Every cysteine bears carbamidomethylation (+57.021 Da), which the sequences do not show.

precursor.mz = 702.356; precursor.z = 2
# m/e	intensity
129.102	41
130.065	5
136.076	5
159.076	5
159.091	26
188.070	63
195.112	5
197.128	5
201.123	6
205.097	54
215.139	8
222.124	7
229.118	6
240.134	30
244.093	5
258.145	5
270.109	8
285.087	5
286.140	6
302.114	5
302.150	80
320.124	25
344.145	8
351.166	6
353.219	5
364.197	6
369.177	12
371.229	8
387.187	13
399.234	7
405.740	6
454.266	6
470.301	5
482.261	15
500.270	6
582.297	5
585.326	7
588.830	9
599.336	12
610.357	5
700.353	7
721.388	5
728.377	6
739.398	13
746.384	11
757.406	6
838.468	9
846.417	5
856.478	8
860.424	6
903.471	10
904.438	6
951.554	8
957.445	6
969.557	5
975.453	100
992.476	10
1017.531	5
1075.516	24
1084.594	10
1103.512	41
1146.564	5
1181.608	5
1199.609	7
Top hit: EKEIKEVLDDW (prob. 0.99)
Calculated monoisotopic mass: 1402.6980 Da | Cleavages seen: 8 of 10 | From protein: Dynamin-like GTPase OPA1, mitochondrial (eat-3, Q18965) | Position in protein: 910-920 | Protein's organism: Caenorhabditis elegans | Order taken from the database: E1-K2, K5-E6
Matched peaks: imm. W at 159.091, y1+ at 205.097, b2-H2O+ at 240.134, b2+ at 258.145, y2-H2O+ at 302.114, y2+ at 320.124, int(LDD) at 344.145, int(KEI-H2O) at 353.219, b3-H2O+ at 369.177, int(KEI) at 371.229, b3+ at 387.187, b4-H2O+ at 482.261, b4+ at 500.270, b5-H2O+ at 610.357, b6-H2O+ at 739.398, b6+ at 757.406, b7-H2O+ at 838.468, b7+ at 856.478, y7+ at 904.438, b8-H2O+ at 951.554, b8+ at 969.557, y8+ at 1017.531, b9+ at 1084.594, y9+ at 1146.564, b10-H2O+ at 1181.608, b10+ at 1199.609

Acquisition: This one is from Caenorhabditis elegans. Sample details: strain: syp-4::ha(ie29); gfp::cosa-1(meIs8); genotype: HA-tagged SYP-4, GFP-tagged COSA-1; material: meiotic nuclei from germline; time: young adult (48 hours after L1); medium: peptone-enriched nematode growth medium with E. coli OP50; treatment: bait: anti-HA antibody (SYP-4::HA); extract: anti-HA immunoprecipitation, in-gel digestion. Protease: chymotrypsin.